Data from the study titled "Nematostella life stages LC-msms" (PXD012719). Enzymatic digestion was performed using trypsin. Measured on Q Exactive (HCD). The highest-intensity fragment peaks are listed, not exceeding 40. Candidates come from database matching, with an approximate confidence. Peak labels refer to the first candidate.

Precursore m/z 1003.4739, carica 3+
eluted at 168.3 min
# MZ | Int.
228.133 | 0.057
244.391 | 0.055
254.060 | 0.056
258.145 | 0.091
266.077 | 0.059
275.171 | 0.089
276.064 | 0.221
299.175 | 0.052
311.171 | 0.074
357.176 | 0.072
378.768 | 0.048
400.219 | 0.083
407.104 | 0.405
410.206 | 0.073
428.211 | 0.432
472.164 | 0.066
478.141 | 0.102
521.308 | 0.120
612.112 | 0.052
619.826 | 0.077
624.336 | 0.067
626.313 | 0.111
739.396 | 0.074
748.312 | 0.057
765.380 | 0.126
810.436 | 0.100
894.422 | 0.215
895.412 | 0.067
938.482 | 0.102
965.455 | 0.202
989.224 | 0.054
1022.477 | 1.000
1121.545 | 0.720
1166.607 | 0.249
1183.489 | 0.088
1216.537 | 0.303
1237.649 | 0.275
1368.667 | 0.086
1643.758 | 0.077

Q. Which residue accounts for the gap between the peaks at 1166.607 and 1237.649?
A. The peaks are 71.042 apart, matching alanine (A) with residue mass 71.037.

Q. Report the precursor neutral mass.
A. With 1.00728 as the proton mass, (m/z − 1.00728) × 3 = 3007.400 Da.

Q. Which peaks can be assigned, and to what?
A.
| m/z | ion |
|---|---|
| 1022.477 | y9 |
| 1121.545 | y10 |
| 428.211 | b5 |
| 407.104 | internal MC[+57.0215]D |
| 1237.649 | b13 |
| 1166.607 | b12 |
| 276.064 | internal C[+57.0215]D |
| 894.422 | y7 |
| 965.455 | y8 |
| 765.380 | y6 |
| 521.308 | y4 |
| 626.313 | internal PVNSLD |
| 478.141 | internal AMC[+57.0215]D |
| 938.482 | b10 |
| 258.145 | y2-NH3 |
| 275.171 | y2 |
| 1368.667 | b14 |
| 400.219 | a5 |
| 1643.758 | b16 |
| 311.171 | internal PVN |
| 410.206 | b5-H2O |
| 357.176 | b4 |
| 624.336 | b7 |
| 228.133 | internal VQ |

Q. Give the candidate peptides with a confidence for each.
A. EGGLAPVNSLDIAMC[+57.0215]DMIVGAEEDFVQK
Posterior probability: 0.99

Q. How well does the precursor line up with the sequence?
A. Expected m/z 1003.4732; deviation +0.7 ppm.

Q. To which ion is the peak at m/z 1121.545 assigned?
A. The peak at m/z 1121.545 belongs to y10, i.e. the last 10 residues (VGAEEDFVQK), charge 1+.